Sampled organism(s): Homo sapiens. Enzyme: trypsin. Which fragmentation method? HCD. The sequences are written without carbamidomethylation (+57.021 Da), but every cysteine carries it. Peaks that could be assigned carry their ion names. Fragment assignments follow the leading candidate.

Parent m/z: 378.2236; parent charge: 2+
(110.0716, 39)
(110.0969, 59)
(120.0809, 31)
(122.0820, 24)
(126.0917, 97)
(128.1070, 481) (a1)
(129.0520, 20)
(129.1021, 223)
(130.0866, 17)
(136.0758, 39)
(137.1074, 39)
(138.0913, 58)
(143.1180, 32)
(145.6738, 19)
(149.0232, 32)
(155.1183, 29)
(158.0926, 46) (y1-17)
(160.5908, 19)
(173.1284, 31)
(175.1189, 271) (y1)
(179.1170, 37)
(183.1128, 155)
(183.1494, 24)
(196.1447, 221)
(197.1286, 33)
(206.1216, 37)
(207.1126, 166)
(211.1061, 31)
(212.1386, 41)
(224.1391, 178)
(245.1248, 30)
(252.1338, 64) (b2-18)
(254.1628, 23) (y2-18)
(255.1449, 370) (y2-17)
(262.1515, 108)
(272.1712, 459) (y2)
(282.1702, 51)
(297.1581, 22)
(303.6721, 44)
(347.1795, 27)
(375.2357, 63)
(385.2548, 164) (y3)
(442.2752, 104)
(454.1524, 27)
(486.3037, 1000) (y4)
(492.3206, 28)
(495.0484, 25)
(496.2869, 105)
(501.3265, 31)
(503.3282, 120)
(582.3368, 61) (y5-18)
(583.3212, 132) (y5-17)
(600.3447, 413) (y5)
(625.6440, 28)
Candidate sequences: {"[Acetyl]-LNTLPR": "very high, 98%"}
Modified residues: acetylation on the N-terminus
Calculated mass: 754.4337 Da
Precursor mass error: -1.4 ppm
Share of listed intensity explained: 58%
Bonds covered: 5 of 5
Precursor neutral mass: 754.433 Da
Residues the ladder does not order: none